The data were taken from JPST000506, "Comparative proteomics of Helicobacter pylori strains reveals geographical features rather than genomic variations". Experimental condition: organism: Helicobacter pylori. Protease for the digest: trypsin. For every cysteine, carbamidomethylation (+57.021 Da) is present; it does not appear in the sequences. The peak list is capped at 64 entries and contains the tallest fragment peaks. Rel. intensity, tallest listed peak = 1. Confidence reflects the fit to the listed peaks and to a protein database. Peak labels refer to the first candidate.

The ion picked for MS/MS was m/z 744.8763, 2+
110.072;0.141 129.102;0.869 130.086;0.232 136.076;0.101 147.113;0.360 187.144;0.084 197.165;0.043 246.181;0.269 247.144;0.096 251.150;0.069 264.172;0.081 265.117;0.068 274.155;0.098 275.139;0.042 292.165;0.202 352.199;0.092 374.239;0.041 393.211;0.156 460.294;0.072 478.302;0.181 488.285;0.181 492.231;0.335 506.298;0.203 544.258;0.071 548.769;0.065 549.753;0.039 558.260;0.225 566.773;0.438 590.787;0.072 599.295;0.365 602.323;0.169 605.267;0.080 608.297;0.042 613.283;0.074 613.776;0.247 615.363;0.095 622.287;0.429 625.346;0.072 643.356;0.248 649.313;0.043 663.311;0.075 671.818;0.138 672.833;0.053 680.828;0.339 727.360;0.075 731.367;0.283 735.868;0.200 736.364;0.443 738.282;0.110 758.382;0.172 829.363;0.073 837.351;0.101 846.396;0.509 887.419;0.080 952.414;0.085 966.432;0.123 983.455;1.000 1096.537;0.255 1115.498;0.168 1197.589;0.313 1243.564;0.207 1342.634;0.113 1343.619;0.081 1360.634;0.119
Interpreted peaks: 147.113 (y1 +K), 246.181 (y2 +V), 374.239 (y3 +Q), 488.285 (y4 +N), 602.323 (y5 +N), 731.367 (y6 +E), 846.396 (y7 +D), 983.455 (y8 +H), 492.231 (y8++), 1096.537 (y9 +I), 548.769 (y9++), 1197.589 (y10 +T), 599.295 (y10++), 1360.634 (y11 +Y), 680.828 (y11++), 292.165 (b2 +KY), 393.211 (b3 +T), 506.298 (b4 +I), 643.356 (b5 +H), 758.382 (b6 +D), 887.419 (b7 +E), 1115.498 (b9 +NN), 558.260 (b9++), 1243.564 (b10 +Q), 622.287 (b10++), 1342.634 (b11 +V), 671.818 (b11++), 129.102 (y1-H2O), 130.086 (y1-NH3), 829.363 (y7-NH3), 966.432 (y8-NH3), 590.787 (y10-NH3++), 1343.619 (y11-NH3), 274.155 (b2-H2O), 275.139 (b2-NH3), 625.346 (b5-H2O), 549.753 (b9-NH3++), 613.283 (b10-H2O++), 613.776 (b10-NH3++), 663.311 (b11-NH3++), 264.172 (a2), 478.302 (a4), 615.363 (a5), 735.868 (p-H2O++), 736.364 (p-NH3++), 251.150 (internal-IH), 265.117 (internal-YT), 352.199 (internal-TIH), 110.072 (H immonium), 136.076 (Y immonium)
Best candidate: KYTIHDENNQVK
Chance of being right: 99%
Other contenders: none
Monoisotopic mass: 1487.7369 Da; Precursor mass error: +0.8 ppm; Cleavages seen: 11 of 11; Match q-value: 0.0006; Protein match: Small ribosomal subunit protein uS17 (rpsQ, P66449); Position in protein: 46-57; Species: Helicobacter pylori